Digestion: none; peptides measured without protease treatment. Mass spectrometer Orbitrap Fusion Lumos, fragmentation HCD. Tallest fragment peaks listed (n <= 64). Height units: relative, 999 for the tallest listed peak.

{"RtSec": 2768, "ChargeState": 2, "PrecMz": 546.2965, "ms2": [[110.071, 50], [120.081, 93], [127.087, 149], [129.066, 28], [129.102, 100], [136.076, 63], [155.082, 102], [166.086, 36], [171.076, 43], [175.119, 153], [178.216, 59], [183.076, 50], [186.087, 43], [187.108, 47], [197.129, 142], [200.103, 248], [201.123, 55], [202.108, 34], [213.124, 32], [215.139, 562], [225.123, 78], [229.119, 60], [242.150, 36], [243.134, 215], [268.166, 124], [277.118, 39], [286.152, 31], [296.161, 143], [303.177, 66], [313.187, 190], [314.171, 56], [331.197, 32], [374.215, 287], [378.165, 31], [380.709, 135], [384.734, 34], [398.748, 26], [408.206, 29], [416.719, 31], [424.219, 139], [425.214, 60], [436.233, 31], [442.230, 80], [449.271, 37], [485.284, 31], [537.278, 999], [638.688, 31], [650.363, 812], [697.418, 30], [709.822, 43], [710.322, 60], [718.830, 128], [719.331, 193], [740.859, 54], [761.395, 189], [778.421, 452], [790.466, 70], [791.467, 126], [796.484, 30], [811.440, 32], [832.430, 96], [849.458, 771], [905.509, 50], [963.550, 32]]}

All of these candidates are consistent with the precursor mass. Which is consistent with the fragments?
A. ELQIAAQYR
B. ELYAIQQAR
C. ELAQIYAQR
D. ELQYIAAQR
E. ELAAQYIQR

Answer: C
Matched b and y fragment ions: 4 for A, 4 for B, 10 for C, 5 for D and 6 for E.

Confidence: 0.99
Interpreted peaks: y4 at 537.278 | y5 at 650.363 | y7 at 849.458 | a2 at 215.139 | y6 at 778.421 | y3 at 374.215 | int AQ at 200.103 | b2 at 243.134 | int LAQ at 313.187 | y6-NH3 at 761.395 | y1 at 175.119 | b3-H2O at 296.161 | b4-H2O at 424.219 | y7-NH3 at 832.430 | b4 at 442.230 | b2-H2O at 225.123 | y2 at 303.177 | imm. Y at 136.076 | b3 at 314.171 | int QI at 242.150 | y2-NH3 at 286.152 | y7-NH3^2+ at 416.719